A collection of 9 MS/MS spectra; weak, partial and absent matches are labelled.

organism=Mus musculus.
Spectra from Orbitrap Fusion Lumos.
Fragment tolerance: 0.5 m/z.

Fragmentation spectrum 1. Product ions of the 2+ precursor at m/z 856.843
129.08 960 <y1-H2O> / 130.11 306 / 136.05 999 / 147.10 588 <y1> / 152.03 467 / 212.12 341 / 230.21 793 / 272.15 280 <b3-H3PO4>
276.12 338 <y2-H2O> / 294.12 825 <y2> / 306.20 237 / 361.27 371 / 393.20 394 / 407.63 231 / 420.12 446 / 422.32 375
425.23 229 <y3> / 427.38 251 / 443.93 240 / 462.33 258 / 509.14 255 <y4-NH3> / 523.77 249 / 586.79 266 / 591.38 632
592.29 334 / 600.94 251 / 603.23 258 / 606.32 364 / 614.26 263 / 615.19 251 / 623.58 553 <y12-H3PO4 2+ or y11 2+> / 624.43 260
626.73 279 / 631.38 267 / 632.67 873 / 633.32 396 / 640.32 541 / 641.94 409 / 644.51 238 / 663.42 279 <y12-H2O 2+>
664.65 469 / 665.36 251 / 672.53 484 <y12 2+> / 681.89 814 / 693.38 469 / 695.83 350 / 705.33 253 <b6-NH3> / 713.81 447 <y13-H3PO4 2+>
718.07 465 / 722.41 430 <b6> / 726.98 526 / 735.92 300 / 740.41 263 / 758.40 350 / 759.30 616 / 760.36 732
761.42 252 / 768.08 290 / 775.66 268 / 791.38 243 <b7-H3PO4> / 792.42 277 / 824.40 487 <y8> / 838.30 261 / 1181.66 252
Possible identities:
  TST[Phospho]PVRS[Phospho]PGGSTMM[Oxidation]K (very likely, 85%)
  TS[Phospho]TPVRS[Phospho]PGGSTMM[Oxidation]K (long shot, 5%)
  T[Phospho]STPVRS[Phospho]PGGSTMM[Oxidation]K (long shot, 5%)
The doubt is over which residue is modified.
Protein: Paralemmin-1 (Palm, Q9Z0P4)
Residues: 151-165
Precursor neutral mass: 1711.671 Da

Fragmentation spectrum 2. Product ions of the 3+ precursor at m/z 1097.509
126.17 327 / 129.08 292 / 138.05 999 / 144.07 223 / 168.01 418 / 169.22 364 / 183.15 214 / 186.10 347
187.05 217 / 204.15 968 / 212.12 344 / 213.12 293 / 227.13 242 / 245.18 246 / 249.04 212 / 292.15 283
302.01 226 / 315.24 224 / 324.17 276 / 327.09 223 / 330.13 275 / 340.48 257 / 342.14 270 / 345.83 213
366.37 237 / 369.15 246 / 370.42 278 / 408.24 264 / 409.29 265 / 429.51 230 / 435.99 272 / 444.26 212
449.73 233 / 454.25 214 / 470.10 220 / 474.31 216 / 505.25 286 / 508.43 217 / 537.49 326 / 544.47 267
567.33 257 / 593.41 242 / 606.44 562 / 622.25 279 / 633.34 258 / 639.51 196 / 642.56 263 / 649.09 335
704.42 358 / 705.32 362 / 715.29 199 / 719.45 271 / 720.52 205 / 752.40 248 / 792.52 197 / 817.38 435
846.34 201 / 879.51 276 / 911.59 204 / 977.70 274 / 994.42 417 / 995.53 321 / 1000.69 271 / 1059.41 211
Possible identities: unassigned
Precursor neutral mass: 3289.505 Da

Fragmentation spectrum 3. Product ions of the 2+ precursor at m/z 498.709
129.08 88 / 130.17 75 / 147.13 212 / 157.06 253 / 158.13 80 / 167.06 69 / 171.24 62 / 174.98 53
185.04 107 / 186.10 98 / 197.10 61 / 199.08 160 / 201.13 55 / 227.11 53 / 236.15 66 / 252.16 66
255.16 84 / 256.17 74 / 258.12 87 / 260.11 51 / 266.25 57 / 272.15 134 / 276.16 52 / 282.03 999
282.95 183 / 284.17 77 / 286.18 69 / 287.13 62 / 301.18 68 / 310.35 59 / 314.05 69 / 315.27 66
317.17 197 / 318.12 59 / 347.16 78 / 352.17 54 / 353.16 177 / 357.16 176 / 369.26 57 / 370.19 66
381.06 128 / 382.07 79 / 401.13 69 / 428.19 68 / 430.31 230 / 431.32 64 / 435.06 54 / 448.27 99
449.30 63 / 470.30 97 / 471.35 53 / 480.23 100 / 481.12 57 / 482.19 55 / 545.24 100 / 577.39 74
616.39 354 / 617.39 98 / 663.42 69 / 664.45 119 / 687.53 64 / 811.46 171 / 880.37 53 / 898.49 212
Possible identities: none found
Precursor neutral mass: 995.403 Da

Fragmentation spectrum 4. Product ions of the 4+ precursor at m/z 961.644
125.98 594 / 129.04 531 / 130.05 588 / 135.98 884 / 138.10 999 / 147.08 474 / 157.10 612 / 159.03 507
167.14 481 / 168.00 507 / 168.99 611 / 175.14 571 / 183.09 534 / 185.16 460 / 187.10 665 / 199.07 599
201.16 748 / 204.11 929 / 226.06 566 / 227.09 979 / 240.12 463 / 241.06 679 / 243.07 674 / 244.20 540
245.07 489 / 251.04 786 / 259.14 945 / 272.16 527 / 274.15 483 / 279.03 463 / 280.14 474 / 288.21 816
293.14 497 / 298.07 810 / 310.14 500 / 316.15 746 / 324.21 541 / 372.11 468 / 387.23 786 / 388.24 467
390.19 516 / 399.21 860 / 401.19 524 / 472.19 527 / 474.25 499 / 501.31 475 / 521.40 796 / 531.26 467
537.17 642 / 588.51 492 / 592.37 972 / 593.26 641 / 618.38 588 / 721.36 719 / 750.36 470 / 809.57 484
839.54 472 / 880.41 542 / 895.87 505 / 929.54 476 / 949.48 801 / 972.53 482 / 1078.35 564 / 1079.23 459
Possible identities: unidentified
Precursor neutral mass: 3842.547 Da

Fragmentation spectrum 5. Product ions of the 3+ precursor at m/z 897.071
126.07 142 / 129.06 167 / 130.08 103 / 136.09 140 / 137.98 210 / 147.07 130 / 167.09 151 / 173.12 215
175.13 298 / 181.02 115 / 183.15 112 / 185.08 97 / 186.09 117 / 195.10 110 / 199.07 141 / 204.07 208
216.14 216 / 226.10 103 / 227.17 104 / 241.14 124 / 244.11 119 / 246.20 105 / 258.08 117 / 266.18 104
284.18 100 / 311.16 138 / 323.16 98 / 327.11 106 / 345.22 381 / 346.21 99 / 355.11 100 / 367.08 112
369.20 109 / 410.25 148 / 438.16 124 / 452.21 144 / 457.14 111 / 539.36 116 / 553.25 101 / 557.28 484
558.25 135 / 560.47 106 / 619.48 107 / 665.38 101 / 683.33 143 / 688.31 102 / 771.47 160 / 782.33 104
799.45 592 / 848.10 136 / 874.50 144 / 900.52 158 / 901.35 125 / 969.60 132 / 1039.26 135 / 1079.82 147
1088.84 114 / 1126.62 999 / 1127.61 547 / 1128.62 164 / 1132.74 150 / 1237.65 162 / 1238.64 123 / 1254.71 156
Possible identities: none found
Precursor neutral mass: 2688.191 Da

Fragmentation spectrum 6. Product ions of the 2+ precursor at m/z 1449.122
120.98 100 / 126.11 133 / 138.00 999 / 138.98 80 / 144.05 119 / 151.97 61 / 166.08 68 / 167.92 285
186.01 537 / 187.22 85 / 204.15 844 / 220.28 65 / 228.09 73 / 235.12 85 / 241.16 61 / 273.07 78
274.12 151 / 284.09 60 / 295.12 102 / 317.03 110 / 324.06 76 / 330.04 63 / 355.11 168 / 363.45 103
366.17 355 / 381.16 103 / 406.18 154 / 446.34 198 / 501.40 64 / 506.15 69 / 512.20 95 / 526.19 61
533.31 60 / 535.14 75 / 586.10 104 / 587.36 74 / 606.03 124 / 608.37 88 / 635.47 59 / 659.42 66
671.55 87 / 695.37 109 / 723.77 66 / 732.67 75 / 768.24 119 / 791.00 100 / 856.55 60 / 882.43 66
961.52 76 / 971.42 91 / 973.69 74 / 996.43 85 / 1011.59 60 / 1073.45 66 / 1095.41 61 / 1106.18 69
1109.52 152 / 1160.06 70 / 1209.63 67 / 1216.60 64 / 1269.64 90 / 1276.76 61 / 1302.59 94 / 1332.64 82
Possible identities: unassigned
Precursor neutral mass: 2896.229 Da

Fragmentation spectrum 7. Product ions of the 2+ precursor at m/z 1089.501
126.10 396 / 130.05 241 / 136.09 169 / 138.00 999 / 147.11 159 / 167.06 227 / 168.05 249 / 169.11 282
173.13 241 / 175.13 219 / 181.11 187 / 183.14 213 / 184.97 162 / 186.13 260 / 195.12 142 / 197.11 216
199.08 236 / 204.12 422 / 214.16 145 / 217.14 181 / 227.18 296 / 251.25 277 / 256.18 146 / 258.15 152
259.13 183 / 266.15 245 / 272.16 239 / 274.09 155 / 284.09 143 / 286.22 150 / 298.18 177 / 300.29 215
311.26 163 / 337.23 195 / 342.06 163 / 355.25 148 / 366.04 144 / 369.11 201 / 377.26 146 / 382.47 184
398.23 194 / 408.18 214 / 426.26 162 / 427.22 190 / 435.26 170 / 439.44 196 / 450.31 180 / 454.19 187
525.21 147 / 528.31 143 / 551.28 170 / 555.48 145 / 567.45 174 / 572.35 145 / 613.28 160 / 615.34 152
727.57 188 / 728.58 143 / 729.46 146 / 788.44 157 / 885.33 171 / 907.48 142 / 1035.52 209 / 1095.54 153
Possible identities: no confident match
Precursor neutral mass: 2176.987 Da

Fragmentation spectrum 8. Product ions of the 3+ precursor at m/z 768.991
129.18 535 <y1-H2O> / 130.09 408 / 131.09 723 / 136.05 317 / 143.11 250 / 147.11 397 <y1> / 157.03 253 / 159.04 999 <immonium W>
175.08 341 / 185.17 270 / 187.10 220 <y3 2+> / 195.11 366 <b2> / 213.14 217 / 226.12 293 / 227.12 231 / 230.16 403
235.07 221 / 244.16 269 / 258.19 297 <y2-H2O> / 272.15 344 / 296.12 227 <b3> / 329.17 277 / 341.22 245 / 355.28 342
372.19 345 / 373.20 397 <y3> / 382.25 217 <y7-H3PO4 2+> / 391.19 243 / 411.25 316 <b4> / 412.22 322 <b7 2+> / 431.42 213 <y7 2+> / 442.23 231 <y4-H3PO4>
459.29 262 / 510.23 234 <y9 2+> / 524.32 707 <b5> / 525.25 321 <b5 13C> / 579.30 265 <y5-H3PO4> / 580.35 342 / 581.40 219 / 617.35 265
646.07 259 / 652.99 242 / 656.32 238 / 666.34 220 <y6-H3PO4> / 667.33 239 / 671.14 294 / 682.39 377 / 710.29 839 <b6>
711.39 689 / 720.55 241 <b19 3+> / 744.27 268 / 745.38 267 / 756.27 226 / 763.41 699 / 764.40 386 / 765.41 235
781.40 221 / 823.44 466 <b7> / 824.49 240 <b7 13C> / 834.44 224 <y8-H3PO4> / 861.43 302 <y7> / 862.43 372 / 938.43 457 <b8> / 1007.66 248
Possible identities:
  HGTDLWIDSM[Oxidation]NSAPSHS[Phospho]PEK (near certain, 98%)
Protein: ADP-ribosylation factor GTPase-activating protein 2 (Arfgap2, Q99K28)
Residues: 129-148
Precursor neutral mass: 2303.951 Da

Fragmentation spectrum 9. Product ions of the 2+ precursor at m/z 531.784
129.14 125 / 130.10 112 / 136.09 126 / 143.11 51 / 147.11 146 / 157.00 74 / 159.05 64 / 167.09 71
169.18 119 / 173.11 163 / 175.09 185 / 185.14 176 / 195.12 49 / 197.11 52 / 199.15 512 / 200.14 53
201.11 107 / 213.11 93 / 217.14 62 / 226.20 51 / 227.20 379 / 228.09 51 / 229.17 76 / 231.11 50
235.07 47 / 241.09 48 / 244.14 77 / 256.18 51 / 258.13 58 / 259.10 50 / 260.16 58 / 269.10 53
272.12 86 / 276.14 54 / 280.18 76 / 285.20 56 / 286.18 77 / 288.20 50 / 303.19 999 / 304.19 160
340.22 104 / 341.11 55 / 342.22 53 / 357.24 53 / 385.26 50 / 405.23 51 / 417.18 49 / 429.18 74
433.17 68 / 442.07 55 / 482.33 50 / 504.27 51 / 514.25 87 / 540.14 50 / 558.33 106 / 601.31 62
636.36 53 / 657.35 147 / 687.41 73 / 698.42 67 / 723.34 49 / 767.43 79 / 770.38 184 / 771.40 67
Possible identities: not identified
Precursor neutral mass: 1061.553 Da